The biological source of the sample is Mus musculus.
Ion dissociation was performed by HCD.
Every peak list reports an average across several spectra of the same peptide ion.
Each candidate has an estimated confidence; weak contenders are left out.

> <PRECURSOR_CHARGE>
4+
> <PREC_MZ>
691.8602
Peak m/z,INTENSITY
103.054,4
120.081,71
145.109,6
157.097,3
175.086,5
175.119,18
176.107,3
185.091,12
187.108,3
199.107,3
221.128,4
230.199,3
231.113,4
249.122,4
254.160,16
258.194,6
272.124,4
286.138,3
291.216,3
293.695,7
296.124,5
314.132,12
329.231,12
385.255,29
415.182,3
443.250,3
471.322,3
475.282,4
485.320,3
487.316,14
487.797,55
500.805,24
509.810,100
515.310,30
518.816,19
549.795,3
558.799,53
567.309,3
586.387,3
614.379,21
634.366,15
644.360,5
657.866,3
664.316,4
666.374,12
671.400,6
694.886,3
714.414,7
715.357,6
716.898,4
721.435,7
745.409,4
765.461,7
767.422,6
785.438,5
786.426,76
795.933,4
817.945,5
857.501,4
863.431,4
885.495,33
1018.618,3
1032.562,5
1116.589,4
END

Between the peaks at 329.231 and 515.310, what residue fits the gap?
The spacing comes out at 186.079. That corresponds to tryptophan (W), residue mass 186.079.

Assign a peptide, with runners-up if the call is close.
(+144.10)-LAWVGDVFTTTPTDPRPLTS(+79.97)PLR [very likely] / (+144.10)-LAWVGDVFTTTPTDPRPLT(+79.97)SPLR [long shot]
Same sequence; the site is what is uncertain.

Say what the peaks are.
120.08 F immonium | 145.11 whole tag | 157.10 VG internal | 175.12 y(1) | 199.11 TP internal | 221.13 FT-CO internal | 230.20 a(1) | 231.11 FT-H2O internal | 249.12 FT internal | 254.16 PR internal | 258.19 b(1) | 272.12 VGD internal | 296.12 PTD-H2O internal | 314.13 PTD internal | 329.23 b(2) | 385.26 y(3) | 415.18 TPTD internal | 487.32 a(3) | 509.81 y(9)-H3PO4^2 | 515.31 b(3) | 549.80 y(9)-H2O^2 | 558.80 y(9)^2 | 586.39 a(4) | 614.38 b(4) | 666.37 y(12)-H3PO4^2 | 671.40 b(5) | 715.36 y(12)^2 | 716.90 y(13)-H3PO4^2 | 765.46 y(7)-H3PO4 | 767.42 y(14)-H3PO4^2 | 786.43 b(6) | 817.95 y(15)-H3PO4^2 | 857.50 a(7) | 863.43 y(7) | 885.50 b(7) | 1018.62 y(9)-H3PO4 | 1032.56 b(8) | 1116.59 y(9)